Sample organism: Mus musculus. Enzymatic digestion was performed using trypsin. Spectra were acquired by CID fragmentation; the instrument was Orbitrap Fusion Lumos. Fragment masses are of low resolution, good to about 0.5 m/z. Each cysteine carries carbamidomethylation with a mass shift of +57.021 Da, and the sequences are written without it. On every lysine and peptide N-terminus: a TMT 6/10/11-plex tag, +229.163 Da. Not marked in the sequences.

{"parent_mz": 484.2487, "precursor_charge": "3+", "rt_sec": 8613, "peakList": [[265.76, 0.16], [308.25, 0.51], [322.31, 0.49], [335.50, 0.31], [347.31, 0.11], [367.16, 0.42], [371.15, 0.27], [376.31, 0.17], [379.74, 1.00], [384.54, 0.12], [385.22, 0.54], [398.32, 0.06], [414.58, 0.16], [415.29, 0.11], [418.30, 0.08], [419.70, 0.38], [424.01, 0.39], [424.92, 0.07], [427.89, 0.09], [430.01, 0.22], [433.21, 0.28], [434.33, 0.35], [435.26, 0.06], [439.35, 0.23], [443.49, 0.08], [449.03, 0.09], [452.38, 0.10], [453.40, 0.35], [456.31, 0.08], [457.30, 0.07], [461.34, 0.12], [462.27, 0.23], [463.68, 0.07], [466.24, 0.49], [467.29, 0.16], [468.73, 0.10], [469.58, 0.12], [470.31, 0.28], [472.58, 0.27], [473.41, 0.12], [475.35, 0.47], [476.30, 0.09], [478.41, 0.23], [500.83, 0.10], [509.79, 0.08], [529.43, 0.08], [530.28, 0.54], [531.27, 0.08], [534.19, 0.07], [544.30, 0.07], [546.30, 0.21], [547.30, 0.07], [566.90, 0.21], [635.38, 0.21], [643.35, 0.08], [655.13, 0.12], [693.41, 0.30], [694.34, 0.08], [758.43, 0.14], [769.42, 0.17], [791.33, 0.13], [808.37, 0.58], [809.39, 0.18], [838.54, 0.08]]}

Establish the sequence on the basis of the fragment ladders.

The precursor ion at m/z 484.2487 carries charge 3+, so its neutral mass is 1449.724 Da.

y ions in order from the C-terminus, measured from water plus a proton (19.018):
y ion 433.21: +414.19 = a gap that could be G + K(+229.16)
y ion 546.30: +113.09 = L/I
y ion 693.41: +147.11 = F
y ion 808.37: +114.96 = D
What remains between the final y ion and the whole peptide (MH+)? 642.36 = an open gap

In the b series, reading runs from the N-terminus and begins at a proton (1.007):
b1 367.16: +366.15 = H with the terminal +229.16
b2 530.28: +163.12 = Y
b3 643.35: +113.07 = L/I
b4 758.43: +115.08 = D

Partial sequence: HYLDFL<414.19>. Mass does not tell L from I, so L stands for either.

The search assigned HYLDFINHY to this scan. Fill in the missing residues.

414.19 = NHY (calculated 414.165)
Whole peptide: calculated 1449.724 Da, measured 1449.724.

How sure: confident, 99%
Fragment ions:
* 379.74 = b4++
* 808.37 = y6
* 530.28 = b2
* 322.31 = b3++
* 367.16 = b1
* 424.01 = b8+++
* 453.40 = b5++
* 693.41 = y5
* 433.21 = y3
* 478.41 = p-H2O+++
* 566.90 = b7++
* 635.38 = b8++
* 546.30 = y4
* 809.39 = y6 isotope
* 265.76 = b2++
* 758.43 = b4
* 791.33 = y6-NH3
* 461.34 = y7++
* 347.31 = y5++
* 500.83 = b6-H2O++
* 531.27 = b2 isotope
* 643.35 = b3
* 694.34 = y5 isotope
* 509.79 = b6++
* 547.30 = y4 isotope